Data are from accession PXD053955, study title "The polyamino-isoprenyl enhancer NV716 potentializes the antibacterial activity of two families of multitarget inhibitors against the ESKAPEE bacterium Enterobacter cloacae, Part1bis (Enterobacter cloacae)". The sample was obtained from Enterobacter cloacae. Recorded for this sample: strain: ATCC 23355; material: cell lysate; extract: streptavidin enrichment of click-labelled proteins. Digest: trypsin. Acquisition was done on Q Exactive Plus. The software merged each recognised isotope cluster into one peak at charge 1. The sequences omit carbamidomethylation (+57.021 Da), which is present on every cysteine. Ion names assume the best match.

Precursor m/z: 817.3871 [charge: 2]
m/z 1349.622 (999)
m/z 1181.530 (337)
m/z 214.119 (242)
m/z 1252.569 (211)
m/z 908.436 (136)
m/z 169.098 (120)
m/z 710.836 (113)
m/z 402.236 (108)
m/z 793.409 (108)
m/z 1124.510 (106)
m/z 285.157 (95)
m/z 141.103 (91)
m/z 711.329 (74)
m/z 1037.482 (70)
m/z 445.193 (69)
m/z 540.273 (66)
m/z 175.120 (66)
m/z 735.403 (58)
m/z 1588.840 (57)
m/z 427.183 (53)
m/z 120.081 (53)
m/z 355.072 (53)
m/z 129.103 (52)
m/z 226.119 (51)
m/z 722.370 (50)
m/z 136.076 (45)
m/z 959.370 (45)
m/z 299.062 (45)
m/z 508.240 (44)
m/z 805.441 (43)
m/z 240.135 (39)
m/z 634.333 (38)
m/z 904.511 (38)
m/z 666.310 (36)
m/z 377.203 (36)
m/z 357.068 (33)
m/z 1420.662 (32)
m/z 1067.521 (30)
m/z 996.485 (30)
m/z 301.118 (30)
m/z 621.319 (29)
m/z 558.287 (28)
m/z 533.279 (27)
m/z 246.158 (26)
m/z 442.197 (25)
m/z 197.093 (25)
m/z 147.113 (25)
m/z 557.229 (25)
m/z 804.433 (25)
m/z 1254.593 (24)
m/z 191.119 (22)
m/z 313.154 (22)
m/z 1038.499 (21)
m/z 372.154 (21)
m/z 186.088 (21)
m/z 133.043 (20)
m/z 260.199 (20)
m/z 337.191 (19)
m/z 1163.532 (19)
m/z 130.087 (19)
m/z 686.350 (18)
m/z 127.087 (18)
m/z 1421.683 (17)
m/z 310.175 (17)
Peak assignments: 175.120: y1+ +R; 246.158: y2+ +A; 377.203: y3+ +M; 508.240: y4+ +M; 621.319: y5+ +L; 722.370: y6+ +T; 793.409: y7+ +A; 908.436: y8+ +D; 1037.482: y9+ +E; 1124.510: y10+ +S; 1181.530: y11+ +G; 1252.569: y12+ +A; 1349.622: y13+ +P; 1420.662: y14+ +A; 710.836: y14++; 214.119: b2+ +VN; 285.157: b3+ +A; 1163.532: y11-H2O+; 666.310: y13-H2O++; 197.093: b2-NH3+; 141.103: int(AP-CO); 169.098: int(AP); 186.088: int(NA); 226.119: int(PAG); 240.135: int(APA); 313.154: int(PAGS); 442.197: int(PAGSE)
Peptide matches:
1. VNAPAGSEDATLMMAR 99%
Chemical formula: C66H112N20O24S2; Theoretical neutral mass: 1632.7600 Da; Precursor error: -0.2 ppm; Share of listed intensity explained: 69%; Cleavages seen: 14 of 15; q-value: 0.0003; Protein match: M20 family metallo-hydrolase (HWQ14_17545, A0A7H8UIL7); Order not fixed by the main ion series: V1-N2